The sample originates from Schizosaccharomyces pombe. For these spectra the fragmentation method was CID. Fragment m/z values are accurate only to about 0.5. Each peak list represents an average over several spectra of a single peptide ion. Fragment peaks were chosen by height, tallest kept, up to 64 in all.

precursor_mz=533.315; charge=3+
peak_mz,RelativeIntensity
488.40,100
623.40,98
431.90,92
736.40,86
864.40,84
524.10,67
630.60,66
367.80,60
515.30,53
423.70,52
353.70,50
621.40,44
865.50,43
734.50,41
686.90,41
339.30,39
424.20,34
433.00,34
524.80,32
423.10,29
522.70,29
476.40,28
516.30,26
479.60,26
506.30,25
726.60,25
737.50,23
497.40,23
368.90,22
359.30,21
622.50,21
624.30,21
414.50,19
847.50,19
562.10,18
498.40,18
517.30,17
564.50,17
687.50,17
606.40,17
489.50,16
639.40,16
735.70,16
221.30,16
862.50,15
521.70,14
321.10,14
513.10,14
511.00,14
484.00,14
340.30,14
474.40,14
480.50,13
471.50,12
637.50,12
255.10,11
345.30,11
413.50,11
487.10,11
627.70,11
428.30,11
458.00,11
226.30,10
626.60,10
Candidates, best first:
1. KPIPQGIQLFETVK (0.99)
Formula: C75H124N18O20
Theoretical neutral mass: 1596.9239 Da
Matched intensity: 51%
Bond coverage: 8 of 13
Species: Schizosaccharomyces pombe
Ion assignments:
ion	m/z
y(4)	476.40
y(5)	623.40
y(6)	736.40
y(7)	864.40
y(11)++	630.60
y(12)++	686.90
b(3)	339.30
b(6)	621.40
b(7)	734.50
b(7)++	367.80
b(8)	862.50
b(8)++	431.90
b(9)++	488.40
b(10)++	562.10
b(11)++	626.60
y(5)-NH3	606.40
b(13)++ or y(13)-H2O++	726.60
b(6) M+1	622.50
y(5) M+1	624.30
y(6) M+1	737.50
y(7) M+1	865.50